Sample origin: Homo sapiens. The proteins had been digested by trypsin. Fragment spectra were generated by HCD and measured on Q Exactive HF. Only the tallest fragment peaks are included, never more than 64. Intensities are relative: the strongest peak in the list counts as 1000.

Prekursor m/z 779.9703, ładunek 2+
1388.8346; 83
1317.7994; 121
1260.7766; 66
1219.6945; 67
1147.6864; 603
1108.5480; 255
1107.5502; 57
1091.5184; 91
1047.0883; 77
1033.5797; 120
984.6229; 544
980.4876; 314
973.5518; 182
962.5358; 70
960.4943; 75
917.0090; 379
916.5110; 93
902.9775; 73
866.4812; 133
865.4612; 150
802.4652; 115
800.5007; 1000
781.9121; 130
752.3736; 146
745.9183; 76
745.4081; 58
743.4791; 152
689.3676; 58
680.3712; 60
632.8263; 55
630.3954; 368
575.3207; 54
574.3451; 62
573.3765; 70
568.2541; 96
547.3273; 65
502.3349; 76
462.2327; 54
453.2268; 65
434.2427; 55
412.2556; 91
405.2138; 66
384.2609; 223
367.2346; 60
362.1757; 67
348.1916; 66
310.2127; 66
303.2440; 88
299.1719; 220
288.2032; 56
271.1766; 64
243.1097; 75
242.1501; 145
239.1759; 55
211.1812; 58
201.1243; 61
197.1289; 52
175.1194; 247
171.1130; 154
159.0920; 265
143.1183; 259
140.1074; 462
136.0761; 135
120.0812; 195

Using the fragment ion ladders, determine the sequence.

Given a precursor m/z of 779.9703 and a charge of 2+, the neutral mass equals 1557.926 Da.

The y ions, taken from the C-terminus, build up from water plus a proton (19.018):
y1 175.1194: +156.1016 = R
y2 288.2032: +113.0838 = L/I
y4 502.3349: +214.1317 = possibly L/I + T (order not shown)
y5 573.3765: +71.0416 = A
y6 630.3954: +57.0189 = G
y7 743.4791: +113.0837 = L/I
y8 800.5007: +57.0216 = G
y 984.6229: +184.1222 = possibly A + L/I (order not shown)
y 1147.6864: +163.0635 = Y
y 1260.7766: +113.0902 = L/I
y 1317.7994: +57.0228 = G
y 1388.8346: +71.0352 = A
Last y -> MH+ (whole peptide): 170.10 = possibly A + V, or G + L/I (order not shown)

With a proton (1.007) as the starting point, the b ladder from the N-terminus reads:
b2 171.1130: +170.1057 = possibly A + V, or G + L/I (order not shown)
b3 242.1501: +71.0371 = A
b4 299.1719: +57.0218 = G
b5 412.2556: +113.0837 = L/I
b6 575.3207: +163.0651 = Y

Result: <gap 170.1057>AGLY<gap 184.1222>GLGA<gap 214.1317>LR, incomplete where a mass is shown. I and L are not distinguished.

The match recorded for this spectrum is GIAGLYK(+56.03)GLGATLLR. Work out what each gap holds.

170.1057: GI, 170.106 by calculation
184.1222: K(+56.03), 184.121 by calculation
214.1317: TL, 214.132 by calculation
The whole peptide comes to 1557.924 Da, against 1557.926 measured.

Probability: 90%
Peak labels: 175.12 y1; 288.20 y2; 502.33 y4; 573.38 y5; 630.40 y6; 743.48 y7; 800.50 y8; 984.62 y9; 1147.69 y10; 574.35 y10^2+; 1260.78 y11; 1317.80 y12; 1388.83 y13; 171.11 b2; 242.15 b3; 299.17 b4; 412.26 b5; 575.32 b6; 271.18 y2-17; 384.26 y3-17; 143.12 a2; 547.33 a6; 348.19 internal YK(+56.03); 405.21 internal YK(+56.03)G; 136.08 immonium Y